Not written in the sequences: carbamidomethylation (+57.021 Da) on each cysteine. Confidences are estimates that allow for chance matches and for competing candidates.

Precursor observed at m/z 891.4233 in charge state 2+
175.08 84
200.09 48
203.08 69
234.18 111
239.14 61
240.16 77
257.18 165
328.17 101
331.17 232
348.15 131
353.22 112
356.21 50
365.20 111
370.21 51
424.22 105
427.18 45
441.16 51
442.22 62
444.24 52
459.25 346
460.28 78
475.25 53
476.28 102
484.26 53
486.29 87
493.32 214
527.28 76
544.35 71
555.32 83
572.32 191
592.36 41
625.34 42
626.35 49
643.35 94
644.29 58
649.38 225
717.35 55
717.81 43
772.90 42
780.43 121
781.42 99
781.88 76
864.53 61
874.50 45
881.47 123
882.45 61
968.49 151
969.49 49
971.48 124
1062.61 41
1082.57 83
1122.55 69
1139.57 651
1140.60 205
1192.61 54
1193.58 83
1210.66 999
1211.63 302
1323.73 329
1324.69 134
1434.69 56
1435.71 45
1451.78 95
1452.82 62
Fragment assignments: y2 +SK = 234.18, y3 +M = 365.20, y4 +Q = 493.32, y5 +V = 592.36, y6 +G = 649.38, y7 +M = 780.43, y8 +T = 881.47, y9 +S = 968.49, y10 +N = 1082.57, y11 +G = 1139.57, y12 +A = 1210.66, y13 +I = 1323.73, y14 +Q = 1451.78, b2 +MA = 203.08, b3 +Q = 331.17, b4 +Q = 459.25, b5 +I = 572.32, b6 +A = 643.35, y3-NH3 = 348.15, y4-H2O = 475.25, y4-NH3 = 476.28, y8-NH3 = 864.53, y11-NH3 = 1122.55, y12-H2O = 1192.61, y12-NH3 = 1193.58, y14-NH3 = 1434.69, y14-H2O++ = 717.35, b4-NH3 = 442.22, b5-NH3 = 555.32, b6-H2O = 625.34, b6-NH3 = 626.35, a2 = 175.08, a5 = 544.35, b4 isotope = 460.28, y9 isotope = 969.49, y11 isotope = 1140.60, y12 isotope = 1211.63, y13 isotope = 1324.69, y14-NH3 isotope = 1435.71, y14 isotope = 1452.82
Best match: MAQQIAGNSTMGVQMSK [99%]
Intensity explained: 78% | From protein: Enoyl-CoA hydratase/isomerase (Nmar_1308, A9A2G5) | Residues: 193-209 | Protein's organism: Nitrosopumilus maritimus | Order taken from the database: M1-A2, S16-K17

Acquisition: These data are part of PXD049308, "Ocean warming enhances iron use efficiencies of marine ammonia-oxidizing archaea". Sample: Nitrosopumilus maritimus SCM1. Recorded for this sample: strain: SCM1; material: whole cells; medium: trace metal clean medium with 1 mM ammonia. Cleavage enzyme: trypsin. Acquired on Orbitrap Fusion. The fragment scans are low resolution (about ±0.5 m/z).